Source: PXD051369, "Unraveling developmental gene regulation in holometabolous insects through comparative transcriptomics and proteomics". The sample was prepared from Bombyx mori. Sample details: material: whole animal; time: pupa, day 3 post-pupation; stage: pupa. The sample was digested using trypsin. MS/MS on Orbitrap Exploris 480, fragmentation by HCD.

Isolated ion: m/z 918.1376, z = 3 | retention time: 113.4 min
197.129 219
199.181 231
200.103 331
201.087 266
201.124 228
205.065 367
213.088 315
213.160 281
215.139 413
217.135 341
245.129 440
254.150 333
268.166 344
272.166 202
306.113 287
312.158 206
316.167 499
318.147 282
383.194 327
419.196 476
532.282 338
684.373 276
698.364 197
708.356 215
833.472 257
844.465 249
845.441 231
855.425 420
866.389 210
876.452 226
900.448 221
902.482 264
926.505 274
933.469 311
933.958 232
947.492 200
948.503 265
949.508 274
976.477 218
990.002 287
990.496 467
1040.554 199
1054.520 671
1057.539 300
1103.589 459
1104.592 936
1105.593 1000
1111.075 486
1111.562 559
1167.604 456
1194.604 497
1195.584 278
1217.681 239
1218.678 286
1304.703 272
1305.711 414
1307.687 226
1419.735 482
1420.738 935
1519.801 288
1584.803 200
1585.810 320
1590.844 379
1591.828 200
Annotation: 197.13 = b2-H2O, 215.14 = b2, 254.15 = b3-H2O, 306.11 = internal TGM[+15.9949], 419.20 = b4, 532.28 = b5, 684.37 = y6, 926.51 = y8, 933.47 = y16^2, 990.00 = y17^2, 990.50 = y17^2 iso1, 1054.52 = y18^2, 1057.54 = y9, 1111.08 = y19^2, 1167.60 = y20^2, 1194.60 = y10, 1307.69 = y11, 1420.74 = y12
Peptide call: ITGM[+15.9949]LLEIDNSELLHMLEHAESLK 0.99
PTMs: oxidation on M4
Calculated monoisotopic mass: 2751.3823 Da
Backbone bonds with an ion: 12 of 23
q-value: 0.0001
Residues whose order the peaks leave open: I1-T2, G3-M4, D9-E12, L17-E18, H19-K24